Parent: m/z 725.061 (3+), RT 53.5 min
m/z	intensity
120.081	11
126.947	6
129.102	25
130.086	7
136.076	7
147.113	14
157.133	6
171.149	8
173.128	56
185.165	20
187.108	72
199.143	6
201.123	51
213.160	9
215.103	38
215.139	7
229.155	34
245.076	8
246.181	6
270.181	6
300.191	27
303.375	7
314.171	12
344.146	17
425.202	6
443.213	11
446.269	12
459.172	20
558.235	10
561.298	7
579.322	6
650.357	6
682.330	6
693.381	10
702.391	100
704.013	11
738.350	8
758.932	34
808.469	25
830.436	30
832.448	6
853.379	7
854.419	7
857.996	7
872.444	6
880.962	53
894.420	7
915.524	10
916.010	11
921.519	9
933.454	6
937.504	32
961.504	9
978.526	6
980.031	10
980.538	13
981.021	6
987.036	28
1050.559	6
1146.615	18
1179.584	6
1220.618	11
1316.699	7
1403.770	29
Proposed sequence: TVVITGANTGIGKETAVDLASR
Probability: 0.90
Formula: C92H161N27O33
Calculated monoisotopic mass: 2172.1750 Da
Backbone bonds with an ion: 10 of 21
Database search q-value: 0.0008
From protein: Retinol dehydrogenase 13 (RDH13, A0A2B4RH61)
Observed mass: 2172.161 Da
Order taken from the database: T1-V2, G6-T9, G10-I11, G12-K13, T15-V17, L19-R22
Interpreted peaks: 173.128 -> a(2) | 201.123 -> b(2) | 300.191 -> b(3) | 446.269 -> y(4) | 561.298 -> y(5) | 650.357 -> y(13)-17^2 | 830.436 -> y(17)^2 | 832.448 -> y(8) | 872.444 -> y(18)-17^2 | 880.962 -> y(18)^2 | 937.504 -> y(19)^2 | 961.504 -> y(9) | 978.526 -> y(20)-17^2 | 987.036 -> y(20)^2 | 1146.615 -> y(11) | 1316.699 -> y(13)

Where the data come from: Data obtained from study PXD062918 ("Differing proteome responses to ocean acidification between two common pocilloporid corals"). This sample is of Stylophora pistillata origin. Experimental condition: material: whole body tissue; treatment: seawater pCO2 ~940 ppm; time: 62 days; medium: seawater at 28 C; method: Q Exactive HF, label-free. enzyme=trypsin. Fragmentation mode: HCD.